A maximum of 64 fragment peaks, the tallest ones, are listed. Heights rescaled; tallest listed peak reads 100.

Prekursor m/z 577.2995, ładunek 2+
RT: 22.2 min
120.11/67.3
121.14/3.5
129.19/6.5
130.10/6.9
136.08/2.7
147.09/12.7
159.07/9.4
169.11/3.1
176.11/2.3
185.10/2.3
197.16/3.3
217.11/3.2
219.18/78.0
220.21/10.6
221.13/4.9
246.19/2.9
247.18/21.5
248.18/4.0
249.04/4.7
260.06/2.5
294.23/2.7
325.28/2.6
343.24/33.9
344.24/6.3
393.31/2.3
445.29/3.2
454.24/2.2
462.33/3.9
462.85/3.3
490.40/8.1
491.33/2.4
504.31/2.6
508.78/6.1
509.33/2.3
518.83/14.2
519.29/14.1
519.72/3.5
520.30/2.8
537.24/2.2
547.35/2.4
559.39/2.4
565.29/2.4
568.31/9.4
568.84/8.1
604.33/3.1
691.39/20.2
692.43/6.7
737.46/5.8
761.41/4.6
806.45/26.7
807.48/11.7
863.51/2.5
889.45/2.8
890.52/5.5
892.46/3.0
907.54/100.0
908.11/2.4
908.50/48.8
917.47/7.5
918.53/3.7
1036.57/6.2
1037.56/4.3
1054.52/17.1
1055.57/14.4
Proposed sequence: VFTDSNFPVK
P(correct): 99%
Modifications: none
Calculated mass: 1152.5815 Da
Error: +2.5 ppm
Explained intensity: 69%
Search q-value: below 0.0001
Peak identities: 907.54 y(8), 219.18 a(2), 120.11 immonium F, 343.24 y(3), 806.45 y(7), 247.18 b(2), 691.39 y(6), 1054.52 y(9), 1055.57 y(9) isotope, 518.83 y(9)-H2O++, 147.09 y(1), 807.48 y(7) isotope, 568.31 precursor-H2O++, 490.40 y(4), 130.10 y(1)-NH3, 692.43 y(6) isotope, 129.19 y(1)-H2O, 1036.57 y(9)-H2O, 445.29 b(4)-H2O, 604.33 y(5), 246.19 y(2), 889.45 y(8)-H2O, 325.28 y(3)-H2O, 491.33 y(4) isotope, 454.24 y(8)++

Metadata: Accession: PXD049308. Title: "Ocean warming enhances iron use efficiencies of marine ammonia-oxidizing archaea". The sample was taken from Nitrosopumilus maritimus SCM1. Recorded for this sample: strain: SCM1; material: whole cells; medium: trace metal clean medium with 1 mM ammonia. Enzyme: trypsin. Mass spectrometer used: Orbitrap Fusion. Fragment masses are of low resolution, good to about 0.5 m/z.